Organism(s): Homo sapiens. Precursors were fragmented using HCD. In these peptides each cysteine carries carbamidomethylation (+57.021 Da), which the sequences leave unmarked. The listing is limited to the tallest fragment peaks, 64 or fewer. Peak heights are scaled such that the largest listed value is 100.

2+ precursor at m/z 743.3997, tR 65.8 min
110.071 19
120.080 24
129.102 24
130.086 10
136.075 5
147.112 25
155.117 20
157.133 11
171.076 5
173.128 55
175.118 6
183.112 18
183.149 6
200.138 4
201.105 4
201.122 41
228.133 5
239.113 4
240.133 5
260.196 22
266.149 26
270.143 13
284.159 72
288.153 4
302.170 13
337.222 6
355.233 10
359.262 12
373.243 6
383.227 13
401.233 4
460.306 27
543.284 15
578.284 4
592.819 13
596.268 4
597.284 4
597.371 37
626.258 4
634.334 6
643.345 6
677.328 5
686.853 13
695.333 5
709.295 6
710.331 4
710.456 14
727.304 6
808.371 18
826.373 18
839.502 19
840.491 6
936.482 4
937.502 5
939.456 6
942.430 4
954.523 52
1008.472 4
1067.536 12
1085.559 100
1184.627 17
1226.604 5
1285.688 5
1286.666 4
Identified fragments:
ion	m/z
y1	147.11
y2	260.20
y3	359.26
y4	460.31
y5	597.37
y6	710.46
y7	839.50
y8	954.52
y9	1085.56
y9²⁺	543.28
y10	1184.63
y10²⁺	592.82
y11	1285.69
y11²⁺	643.35
y12²⁺	686.85
b2	201.12
b3	302.17
b4	401.23
b11	1226.60
y1-H2O	129.10
y1-NH3	130.09
y8-NH3	937.50
y9-H2O	1067.54
y11-H2O²⁺	634.33
b2-H2O	183.11
b3-H2O	284.16
b4-H2O	383.23
b9-H2O	1008.47
a2	173.13
a4	373.24
internal-HT	239.11
internal-STV-H2O	270.14
internal-STV	288.15
imm H	110.07
What it could be:
1. LSTVMDEIHTVLK (confident, 99%)
Mods: none
Bonds covered: 12 of 12
From protein: Cell division cycle and apoptosis regulator protein 1 (CCAR1, Q8IX12)
Taxon: Homo sapiens